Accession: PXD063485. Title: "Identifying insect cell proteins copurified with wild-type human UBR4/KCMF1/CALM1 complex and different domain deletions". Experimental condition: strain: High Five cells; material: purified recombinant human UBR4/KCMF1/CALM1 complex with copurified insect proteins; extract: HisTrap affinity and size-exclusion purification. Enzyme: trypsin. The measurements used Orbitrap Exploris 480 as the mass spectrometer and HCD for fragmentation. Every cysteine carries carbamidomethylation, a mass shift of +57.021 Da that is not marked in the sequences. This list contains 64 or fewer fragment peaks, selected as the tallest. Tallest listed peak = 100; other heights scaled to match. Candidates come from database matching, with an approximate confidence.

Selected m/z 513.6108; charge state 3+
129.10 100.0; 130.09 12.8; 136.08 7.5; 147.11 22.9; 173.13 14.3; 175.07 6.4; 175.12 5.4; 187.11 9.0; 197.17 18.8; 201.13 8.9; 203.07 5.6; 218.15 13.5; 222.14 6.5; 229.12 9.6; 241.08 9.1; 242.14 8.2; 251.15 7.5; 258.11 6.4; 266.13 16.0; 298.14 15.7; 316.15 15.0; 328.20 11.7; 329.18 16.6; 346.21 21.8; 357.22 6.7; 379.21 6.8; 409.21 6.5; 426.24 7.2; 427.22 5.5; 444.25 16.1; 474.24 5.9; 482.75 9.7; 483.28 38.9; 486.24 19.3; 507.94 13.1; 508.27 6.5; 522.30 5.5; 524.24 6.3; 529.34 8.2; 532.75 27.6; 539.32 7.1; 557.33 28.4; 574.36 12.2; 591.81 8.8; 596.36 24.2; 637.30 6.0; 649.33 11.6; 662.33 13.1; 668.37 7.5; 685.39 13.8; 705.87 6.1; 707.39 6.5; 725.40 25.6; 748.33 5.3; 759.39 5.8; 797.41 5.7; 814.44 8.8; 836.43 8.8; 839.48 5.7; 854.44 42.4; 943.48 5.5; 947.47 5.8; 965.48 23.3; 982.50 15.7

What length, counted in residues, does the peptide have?
A total of 13 residues.

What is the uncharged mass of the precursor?
A neutral mass of 1537.811 Da follows from (m/z − 1.00728) × 3.

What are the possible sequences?
1) KIDSLQEELHQAK	99%

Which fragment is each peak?
129.10  y1-18
130.09  y1-17
147.11  y1
175.07  DS-28 internal
201.13  y2-17
203.07  DS internal
218.15  y2
229.12  ID internal
242.14  y4^2
251.15  LH internal
258.11  QE internal
266.13  HQ internal
298.14  IDS-18 internal
316.15  IDS internal
328.20  y3-18
329.18  y3-17
346.21  y3
357.22  b3
379.21  LHQ internal
426.24  b4-18
427.22  b4-17
444.25  b4
482.75  y8-18^2
483.28  y4
507.94  precursor-17^3
529.34  a5
539.32  b5-18
557.33  b5
591.81  y10^2
596.36  y5
649.33  y11^2
668.37  b6-17
685.39  b6
705.87  y12^2
707.39  y6-18
725.40  y6
797.41  b7-17
814.44  b7
836.43  y7-18
854.44  y7
943.48  b8
965.48  y8-17
982.50  y8

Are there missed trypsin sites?
Count: 1. Location: after K1.

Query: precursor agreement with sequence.
The calculated m/z is 513.6106, so the error is +0.4 ppm.